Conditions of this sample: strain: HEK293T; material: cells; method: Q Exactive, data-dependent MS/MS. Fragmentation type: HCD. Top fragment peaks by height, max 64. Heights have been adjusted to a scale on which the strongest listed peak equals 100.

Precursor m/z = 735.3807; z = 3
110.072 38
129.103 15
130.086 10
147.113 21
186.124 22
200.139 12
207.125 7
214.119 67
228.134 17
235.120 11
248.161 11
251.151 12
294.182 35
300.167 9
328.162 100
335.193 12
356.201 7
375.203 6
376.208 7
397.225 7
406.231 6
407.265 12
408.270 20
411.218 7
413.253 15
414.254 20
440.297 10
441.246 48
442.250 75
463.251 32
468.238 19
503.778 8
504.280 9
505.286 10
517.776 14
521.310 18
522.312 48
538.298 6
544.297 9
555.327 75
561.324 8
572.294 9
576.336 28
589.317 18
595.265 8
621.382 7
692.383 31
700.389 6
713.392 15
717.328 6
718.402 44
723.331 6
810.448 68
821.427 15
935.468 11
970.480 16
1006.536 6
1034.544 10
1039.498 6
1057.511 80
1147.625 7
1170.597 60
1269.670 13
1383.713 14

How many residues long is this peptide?
A total of 20 residues.

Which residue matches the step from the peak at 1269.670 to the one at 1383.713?
Measured gap 114.043 versus residue mass 114.043: a match to asparagine (N).

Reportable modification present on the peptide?
Yes - carbamidomethylation on C12.

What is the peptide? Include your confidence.
RALVDHENVISC(cam)PHLGASTK (high, 99%)

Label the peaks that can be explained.
immonium H (110.072); y1-18 (129.103); y1-17 (130.086); y1 (147.113); int. NV-28 (186.124); int. PH-28 (207.125); int. NV (214.119); int. PH (235.120); y2 (248.161); int. HL (251.151); y3 (335.193); y4 (406.231); b7^2+ (411.218); b4 (440.297); y5 (463.251); b8^2+ (468.238); b9^2+ (517.776); b5-17 (538.298); b5 (555.327); y6 (576.336); b6 (692.383); y7 (713.392); y8 (810.448); b7 (821.427); b8 (935.468); y9 (970.480); b9 (1034.544); y10-18 (1039.498); y10 (1057.511); b10 (1147.625); y11 (1170.597); y12 (1269.670); y13 (1383.713)

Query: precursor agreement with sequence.
Calculated m/z 735.3795 implies an error of +1.6 ppm.

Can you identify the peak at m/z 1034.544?
m/z 1034.544 = b9; the first 9 residues (RALVDHENV), charge 1+.